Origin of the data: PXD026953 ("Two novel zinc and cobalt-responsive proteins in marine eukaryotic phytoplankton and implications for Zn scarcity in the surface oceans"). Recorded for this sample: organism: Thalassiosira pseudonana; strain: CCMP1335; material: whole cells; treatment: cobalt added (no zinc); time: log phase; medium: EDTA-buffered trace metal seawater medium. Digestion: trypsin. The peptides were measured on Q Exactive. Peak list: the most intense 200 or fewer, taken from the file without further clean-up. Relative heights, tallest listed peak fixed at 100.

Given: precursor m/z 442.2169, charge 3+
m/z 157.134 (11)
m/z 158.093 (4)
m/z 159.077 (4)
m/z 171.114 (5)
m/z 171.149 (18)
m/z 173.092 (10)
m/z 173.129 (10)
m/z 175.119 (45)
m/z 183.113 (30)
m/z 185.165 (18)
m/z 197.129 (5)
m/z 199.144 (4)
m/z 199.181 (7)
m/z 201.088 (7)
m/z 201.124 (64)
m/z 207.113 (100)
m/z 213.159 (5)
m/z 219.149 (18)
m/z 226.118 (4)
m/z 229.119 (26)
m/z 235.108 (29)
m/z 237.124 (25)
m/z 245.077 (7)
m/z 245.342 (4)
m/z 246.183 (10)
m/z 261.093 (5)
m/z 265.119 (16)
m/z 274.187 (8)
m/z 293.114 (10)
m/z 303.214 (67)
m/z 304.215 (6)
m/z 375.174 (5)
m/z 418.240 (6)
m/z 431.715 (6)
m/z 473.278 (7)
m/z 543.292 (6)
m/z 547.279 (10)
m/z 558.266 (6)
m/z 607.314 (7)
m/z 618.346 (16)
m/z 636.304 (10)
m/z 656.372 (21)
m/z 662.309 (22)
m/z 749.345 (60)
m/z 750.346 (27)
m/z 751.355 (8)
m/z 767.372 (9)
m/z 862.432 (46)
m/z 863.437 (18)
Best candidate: AYEVLSDEDKR
Reliability: very strong, 99%
Mods: none | Theoretical neutral mass: 1323.6307 Da | Precursor mass error: -1.3 ppm | Backbone bonds with an ion: 8 of 10 | Protein match: Uncharacterized protein (THAPSDRAFT_268061, B8BRA2) | Residues: 113-123
Annotation:
158.093 y1-NH3
173.129 int. LS-CO
175.119 y1
183.113 int. LS-H2O
185.165 int. VL-CO
201.124 int. LS
207.113 a2
213.159 int. VL
229.119 int. EV
235.108 b2
245.077 int. DE
265.119 int. YE-CO
293.114 int. YE
303.214 y2
304.215 y2 iso1
375.174 y6^2
418.240 y3
431.715 y7^2
547.279 y4
662.309 y5
749.345 y6
750.346 y6 iso1
751.355 y6 iso2
862.432 y7
863.437 y7 iso1